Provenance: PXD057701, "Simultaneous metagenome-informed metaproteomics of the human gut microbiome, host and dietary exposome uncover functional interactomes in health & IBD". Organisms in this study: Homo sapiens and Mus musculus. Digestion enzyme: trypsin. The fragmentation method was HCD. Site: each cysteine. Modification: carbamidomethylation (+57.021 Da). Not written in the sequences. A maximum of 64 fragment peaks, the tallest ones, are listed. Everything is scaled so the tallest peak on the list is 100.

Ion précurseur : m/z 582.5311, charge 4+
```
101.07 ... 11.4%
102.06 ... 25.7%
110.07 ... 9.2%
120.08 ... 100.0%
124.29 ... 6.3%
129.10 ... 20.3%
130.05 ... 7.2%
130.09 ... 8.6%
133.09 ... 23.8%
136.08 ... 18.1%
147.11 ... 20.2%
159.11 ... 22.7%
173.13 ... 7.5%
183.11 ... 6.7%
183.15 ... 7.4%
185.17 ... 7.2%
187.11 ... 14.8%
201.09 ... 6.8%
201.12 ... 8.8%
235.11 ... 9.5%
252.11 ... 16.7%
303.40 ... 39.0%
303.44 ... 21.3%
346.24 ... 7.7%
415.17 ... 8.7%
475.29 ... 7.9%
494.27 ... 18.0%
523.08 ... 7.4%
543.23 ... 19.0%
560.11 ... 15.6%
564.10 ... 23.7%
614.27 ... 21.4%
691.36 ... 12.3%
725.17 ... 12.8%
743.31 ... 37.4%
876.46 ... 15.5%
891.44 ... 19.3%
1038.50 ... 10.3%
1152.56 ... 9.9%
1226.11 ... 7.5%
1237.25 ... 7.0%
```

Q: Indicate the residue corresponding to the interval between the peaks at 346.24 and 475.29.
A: Spacing 129.05 -> glutamate (E), residue mass 129.04.

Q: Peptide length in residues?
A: It has 20 residues.

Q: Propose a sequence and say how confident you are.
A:
  NHYQAEVFSVNFAESEEAKK - secure, 99%

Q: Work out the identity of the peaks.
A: 147.11 is y1 | 346.24 is y3 | 475.29 is y4 | 691.36 is y6 | 891.44 is y8 | 1038.50 is y9 | 1152.56 is y10 | 252.11 is b2 | 415.17 is b3 | 543.23 is b4 | 614.27 is b5 | 743.31 is b6 | 129.10 is y1-H2O | 130.09 is y1-NH3 | 159.11 is int(SV-CO) | 187.11 is int(SV) | 201.09 is int(AE) | 235.11 is int(FS) | 101.07 is imm. Q | 102.06 is imm. E | 110.07 is imm. H | 120.08 is imm. F | 136.08 is imm. Y

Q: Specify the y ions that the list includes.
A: y1, y3, y4, y6, y8, y9 and y10.